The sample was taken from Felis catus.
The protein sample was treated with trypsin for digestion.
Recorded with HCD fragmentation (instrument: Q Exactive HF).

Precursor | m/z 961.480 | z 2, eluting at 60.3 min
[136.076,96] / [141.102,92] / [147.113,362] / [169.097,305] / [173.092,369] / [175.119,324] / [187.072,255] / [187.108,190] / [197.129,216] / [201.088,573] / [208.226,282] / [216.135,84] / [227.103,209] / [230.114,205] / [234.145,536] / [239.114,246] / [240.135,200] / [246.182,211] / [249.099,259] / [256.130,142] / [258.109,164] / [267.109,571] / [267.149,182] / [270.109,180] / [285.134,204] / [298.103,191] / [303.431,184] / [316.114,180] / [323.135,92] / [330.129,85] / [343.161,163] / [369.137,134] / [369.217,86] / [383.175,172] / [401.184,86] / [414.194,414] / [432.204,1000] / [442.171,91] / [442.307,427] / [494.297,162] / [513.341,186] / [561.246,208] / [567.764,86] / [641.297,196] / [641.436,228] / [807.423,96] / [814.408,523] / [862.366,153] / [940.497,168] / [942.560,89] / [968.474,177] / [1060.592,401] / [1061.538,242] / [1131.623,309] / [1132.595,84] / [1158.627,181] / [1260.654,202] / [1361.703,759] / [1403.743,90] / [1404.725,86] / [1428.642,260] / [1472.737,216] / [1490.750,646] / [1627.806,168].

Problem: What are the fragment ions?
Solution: internal-AP-CO (141.102) | y1 (147.113) | internal-AP (169.097) | internal-EA-CO (173.092) | internal-EA (201.088) | y2-H2O (216.135) | y2 (234.145) | internal-HE-CO (239.114) | internal-HE-H2O (249.099) | internal-HE (267.109) | a2 (267.149) | internal-FH (285.134) | b3-H2O (414.194) | b3 (432.204) | y4 (494.297) | b4 (561.246) | y7 (807.423) | y14++ (814.408) | b7 (862.366) | y9 (1060.592) | y10 (1131.623) | y11 (1260.654) | y12 (1361.703) | b12 (1428.642) | y13-H2O (1472.737) | y13 (1490.750) | y14 (1627.806)

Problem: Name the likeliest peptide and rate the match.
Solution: FFHETEAPRPTDFLSK
Match confidence: 99%

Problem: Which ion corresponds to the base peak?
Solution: What appears at m/z 432.204 is b3, namely the first 3 residues (FFH), charge 1+.

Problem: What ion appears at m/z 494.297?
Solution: The signal at m/z 494.297 corresponds to y4, namely the last 4 residues (FLSK), charge 1+.